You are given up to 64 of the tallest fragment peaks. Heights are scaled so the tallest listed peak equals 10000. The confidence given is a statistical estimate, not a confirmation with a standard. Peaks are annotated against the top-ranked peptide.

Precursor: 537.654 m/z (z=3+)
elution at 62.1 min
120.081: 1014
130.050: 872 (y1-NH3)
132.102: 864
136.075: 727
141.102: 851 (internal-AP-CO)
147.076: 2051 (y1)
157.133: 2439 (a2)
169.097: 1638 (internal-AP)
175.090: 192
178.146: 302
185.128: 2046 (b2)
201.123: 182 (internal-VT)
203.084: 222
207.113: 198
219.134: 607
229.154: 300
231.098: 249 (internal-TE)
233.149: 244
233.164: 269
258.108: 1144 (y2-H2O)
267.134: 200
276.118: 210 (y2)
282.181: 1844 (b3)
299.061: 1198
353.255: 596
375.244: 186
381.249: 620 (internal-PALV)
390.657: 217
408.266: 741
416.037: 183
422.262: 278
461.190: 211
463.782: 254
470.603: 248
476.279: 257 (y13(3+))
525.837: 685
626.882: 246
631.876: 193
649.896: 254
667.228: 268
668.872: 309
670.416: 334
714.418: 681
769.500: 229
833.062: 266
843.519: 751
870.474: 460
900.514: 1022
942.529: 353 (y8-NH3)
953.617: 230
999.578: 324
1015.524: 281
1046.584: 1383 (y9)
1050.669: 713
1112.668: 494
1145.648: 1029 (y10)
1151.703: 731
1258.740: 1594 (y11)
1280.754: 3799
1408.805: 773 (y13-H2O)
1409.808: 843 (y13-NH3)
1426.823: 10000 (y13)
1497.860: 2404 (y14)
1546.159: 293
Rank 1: IAPALVSKKLNVTEQ
ID confidence: confident
PTMs: none
Molecular formula: C72H127N19O22
Monoisotopic mass: 1609.9403 Da
Intensity explained: 60%
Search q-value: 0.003
From protein: Alpha-enolase (ENO1, P06733)
Species: Homo sapiens
Order not fixed by the main ion series: S7-T13

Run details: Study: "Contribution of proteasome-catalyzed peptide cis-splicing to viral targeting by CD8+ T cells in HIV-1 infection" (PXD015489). The biological source of the sample is Homo sapiens. Was there a digestion step? No, the peptides were measured without protease treatment. MS/MS acquired on Orbitrap Fusion Lumos.